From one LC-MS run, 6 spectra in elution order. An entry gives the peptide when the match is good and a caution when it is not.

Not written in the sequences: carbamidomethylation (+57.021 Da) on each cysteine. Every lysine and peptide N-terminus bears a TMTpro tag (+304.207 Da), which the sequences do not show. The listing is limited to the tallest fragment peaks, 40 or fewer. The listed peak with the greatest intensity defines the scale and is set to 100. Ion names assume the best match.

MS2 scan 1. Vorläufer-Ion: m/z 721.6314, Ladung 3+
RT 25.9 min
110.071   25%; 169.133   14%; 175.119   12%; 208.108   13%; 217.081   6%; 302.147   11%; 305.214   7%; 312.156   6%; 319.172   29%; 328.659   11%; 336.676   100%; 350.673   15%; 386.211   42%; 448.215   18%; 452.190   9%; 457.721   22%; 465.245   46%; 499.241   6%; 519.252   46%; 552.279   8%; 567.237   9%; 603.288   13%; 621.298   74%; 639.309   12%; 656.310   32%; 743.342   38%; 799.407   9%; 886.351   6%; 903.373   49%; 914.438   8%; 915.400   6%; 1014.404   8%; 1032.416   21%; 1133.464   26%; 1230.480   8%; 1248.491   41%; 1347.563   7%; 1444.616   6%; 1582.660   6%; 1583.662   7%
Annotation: [(175.12, "y1 +R"), (319.17, "y3 +GS"), (448.22, "y4 +E"), (519.25, "y5 +A"), (656.31, "y6 +H"), (328.66, "y6(2+)"), (743.34, "y7 +S"), (903.37, "y8 +C"), (452.19, "y8(2+)"), (1032.42, "y9 +E"), (1133.46, "y10 +T"), (567.24, "y10(2+)"), (1248.49, "y11 +D"), (1347.56, "y12 +V"), (1444.62, "y13 +P"), (465.25, "b1 +C"), (552.28, "b2 +S"), (915.40, "b5 +S(+79.97)PV"), (302.15, "y3-NH3"), (886.35, "y8-NH3"), (1014.40, "y9-H2O"), (1230.48, "y11-H2O"), (621.30, "b3-H3PO4"), (217.08, "int(DT)"), (312.16, "int(PVD)"), (110.07, "imm(H)"), (305.21, "intact tag")]
Top candidate: CSS(+79.97)PVDTECSHAEGSR, probability 98%
Error: -0.3 ppm; Taxon: Homo sapiens; Neutral mass: 2161.872 Da

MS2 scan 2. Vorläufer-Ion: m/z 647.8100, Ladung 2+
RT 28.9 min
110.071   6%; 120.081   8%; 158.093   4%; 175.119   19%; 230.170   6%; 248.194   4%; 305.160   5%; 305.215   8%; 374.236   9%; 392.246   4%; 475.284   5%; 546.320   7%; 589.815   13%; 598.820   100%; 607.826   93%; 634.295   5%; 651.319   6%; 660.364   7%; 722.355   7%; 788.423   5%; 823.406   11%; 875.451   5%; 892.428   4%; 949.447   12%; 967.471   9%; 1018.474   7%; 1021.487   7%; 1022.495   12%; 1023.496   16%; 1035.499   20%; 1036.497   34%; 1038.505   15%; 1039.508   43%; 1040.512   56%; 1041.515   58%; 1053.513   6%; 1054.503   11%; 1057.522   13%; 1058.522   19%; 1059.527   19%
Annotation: [(175.12, "y1 +R"), (651.32, "y5"), (722.36, "y6 +A"), (823.41, "y7 +T"), (158.09, "y1-NH3"), (305.16, "y2-NH3"), (634.30, "y5-NH3"), (475.28, "b2-H3PO4"), (546.32, "b3-H3PO4"), (660.36, "b4-H3PO4"), (788.42, "b5-H3PO4"), (875.45, "b6-H3PO4"), (598.82, "prec-H3PO4(2+)"), (120.08, "imm(F)"), (305.22, "intact tag")]
Top candidate: S(+79.97)TANQSFR, probability 75%; else ST(+79.97)ANQSFR, probability 25%
These differ only in where the modification sits.
Taxon: Homo sapiens; Neutral mass: 1293.605 Da

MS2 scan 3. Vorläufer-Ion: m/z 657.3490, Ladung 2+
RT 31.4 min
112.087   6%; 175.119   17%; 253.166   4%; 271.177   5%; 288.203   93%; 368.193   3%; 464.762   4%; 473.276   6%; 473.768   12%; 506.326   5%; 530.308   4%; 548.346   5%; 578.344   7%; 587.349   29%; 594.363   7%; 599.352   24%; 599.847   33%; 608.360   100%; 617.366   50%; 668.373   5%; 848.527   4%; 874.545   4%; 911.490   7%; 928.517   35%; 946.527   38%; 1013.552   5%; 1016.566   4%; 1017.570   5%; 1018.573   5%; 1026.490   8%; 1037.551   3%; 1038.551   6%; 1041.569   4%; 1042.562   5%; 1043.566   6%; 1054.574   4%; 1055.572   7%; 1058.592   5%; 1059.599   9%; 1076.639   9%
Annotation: [(175.12, "y1 +R"), (288.20, "y2 +L"), (599.35, "y5 +PVD"), (548.35, "b2 +SR"), (1026.49, "b6"), (271.18, "y2-NH3"), (668.37, "y6-H3PO4"), (617.37, "b3-H3PO4"), (928.52, "b6-H3PO4"), (464.76, "b6-H3PO4(2+)"), (608.36, "prec-H3PO4(2+)"), (112.09, "imm(R-NH3)")]
Top candidate: SRS(+79.97)PVDLR, probability 99%
Error: +0.7 ppm; Taxon: Homo sapiens; Neutral mass: 1312.683 Da

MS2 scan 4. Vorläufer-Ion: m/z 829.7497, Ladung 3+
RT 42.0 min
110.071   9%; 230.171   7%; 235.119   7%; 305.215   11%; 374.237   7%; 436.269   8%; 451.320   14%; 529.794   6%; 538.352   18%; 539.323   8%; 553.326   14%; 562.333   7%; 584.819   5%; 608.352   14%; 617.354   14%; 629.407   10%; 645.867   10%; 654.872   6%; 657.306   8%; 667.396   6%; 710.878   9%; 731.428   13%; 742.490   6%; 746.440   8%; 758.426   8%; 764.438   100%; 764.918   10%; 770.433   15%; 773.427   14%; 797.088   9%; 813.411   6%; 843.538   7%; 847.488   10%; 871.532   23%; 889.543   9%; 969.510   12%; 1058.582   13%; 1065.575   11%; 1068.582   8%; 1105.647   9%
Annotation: [(451.32, "y1 +K"), (538.35, "y2 +S"), (667.40, "y3 +E"), (969.51, "b5"), (746.44, "y4-H2O"), (847.49, "y5-H3PO4"), (1058.58, "y8-H3PO4"), (529.79, "y8-H3PO4(2+)"), (710.88, "y11-H3PO4(2+)"), (629.41, "b3-H3PO4"), (742.49, "b4-H3PO4"), (871.53, "b5-H3PO4"), (436.27, "b5-H3PO4(2+)"), (1105.65, "b7-H3PO4"), (553.33, "b7-H3PO4(2+)"), (617.35, "b8-H3PO4(2+)"), (645.87, "b9-H3PO4(2+)"), (813.41, "b12-H3PO4(2+)"), (797.09, "prec-H3PO4(3+)"), (235.12, "int(PH)"), (110.07, "imm(H)"), (305.22, "intact tag")]
Top candidate: RVS(+79.97)LEPHQGPGT(+79.97)PESK, probability 99%
Error: +2.2 ppm; Taxon: Homo sapiens; Neutral mass: 2486.227 Da

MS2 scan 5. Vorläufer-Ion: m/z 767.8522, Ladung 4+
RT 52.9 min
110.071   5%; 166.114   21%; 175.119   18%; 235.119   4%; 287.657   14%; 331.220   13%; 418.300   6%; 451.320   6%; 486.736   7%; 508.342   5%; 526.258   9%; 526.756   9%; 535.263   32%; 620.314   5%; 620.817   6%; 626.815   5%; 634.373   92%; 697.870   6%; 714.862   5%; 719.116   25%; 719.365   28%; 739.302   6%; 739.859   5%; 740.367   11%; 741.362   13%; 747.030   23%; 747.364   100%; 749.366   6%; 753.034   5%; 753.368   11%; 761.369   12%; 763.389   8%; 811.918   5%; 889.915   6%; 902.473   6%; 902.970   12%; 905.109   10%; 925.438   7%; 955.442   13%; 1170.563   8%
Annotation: [(175.12, "y1 +R"), (331.22, "y2 +R"), (166.11, "y2(2+)"), (287.66, "y4(2+) +QD"), (486.74, "y7(2+) +PWD"), (535.26, "y8(2+) +P"), (418.30, "b1 +L"), (634.37, "b3 +TD"), (697.87, "b10(2+)"), (955.44, "y7-NH3"), (526.26, "y8-H2O(2+)"), (235.12, "int(PH)"), (739.30, "int(PPWDQD)"), (110.07, "imm(H)"), (526.76, "y8-H2O(2+) 13C")]
Top candidate: LTDPHRAPSDTGS(+79.97)LS(+79.97)PPWDQDRR, probability 45%; else LTDPHRAPSDT(+79.97)GSLS(+79.97)PPWDQDRR, probability 30%; else LTDPHRAPS(+79.97)DTGSLS(+79.97)PPWDQDRR, probability 5%; else LTDPHRAPSDT(+79.97)GS(+79.97)LSPPWDQDRR, probability 5%
These differ only in where the modification sits.
Taxon: Homo sapiens; Neutral mass: 3067.380 Da

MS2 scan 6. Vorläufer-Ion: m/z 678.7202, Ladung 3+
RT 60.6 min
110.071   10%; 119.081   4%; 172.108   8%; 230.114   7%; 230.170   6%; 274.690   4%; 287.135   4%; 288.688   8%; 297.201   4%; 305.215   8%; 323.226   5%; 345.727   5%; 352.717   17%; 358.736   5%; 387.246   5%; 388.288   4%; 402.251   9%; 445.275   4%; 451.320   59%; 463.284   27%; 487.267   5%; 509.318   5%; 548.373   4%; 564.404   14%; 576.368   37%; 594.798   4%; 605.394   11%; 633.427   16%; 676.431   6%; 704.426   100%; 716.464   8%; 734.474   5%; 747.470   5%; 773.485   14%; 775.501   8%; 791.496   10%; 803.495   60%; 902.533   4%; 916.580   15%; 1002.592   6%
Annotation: [(451.32, "y1 +K"), (564.40, "y2 +L"), (463.28, "b2 +GT"), (576.37, "b3 +I"), (704.43, "b4 +Q"), (803.50, "b5 +V"), (916.58, "b6 +I"), (633.43, "y3-H3PO4"), (734.47, "y4-H3PO4"), (791.50, "y5-H3PO4"), (445.28, "b2-H2O"), (548.37, "a3"), (676.43, "a4"), (775.50, "a5"), (230.11, "int(TQ)"), (287.14, "int(TQG)"), (305.22, "intact tag")]
Top candidate: GTIQVITQGTS(+79.97)LK, probability 90%; else GTIQVITQGT(+79.97)SLK, probability 5%
These differ only in where the modification sits.
Error: -1.5 ppm; Taxon: Homo sapiens; Neutral mass: 2033.139 Da

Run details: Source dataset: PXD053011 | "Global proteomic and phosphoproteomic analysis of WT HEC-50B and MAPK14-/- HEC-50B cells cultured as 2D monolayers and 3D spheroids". The sample was obtained from Homo sapiens. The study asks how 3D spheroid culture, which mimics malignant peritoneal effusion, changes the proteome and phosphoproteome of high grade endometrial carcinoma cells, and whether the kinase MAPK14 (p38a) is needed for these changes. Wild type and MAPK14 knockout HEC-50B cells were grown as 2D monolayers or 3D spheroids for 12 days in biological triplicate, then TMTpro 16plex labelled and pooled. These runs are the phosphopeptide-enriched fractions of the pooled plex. Sample details: strain: HEC-50B; material: cells; time: 12 days culture; extract: phosphopeptides (Fe-NTA enrichment); mixed conditions: wild type and MAPK14 knockout, 2D monolayer and 3D spheroid; fraction: 2. Digestion protease: trypsin. Instrument: Orbitrap Exploris 480 (fragmentation by HCD).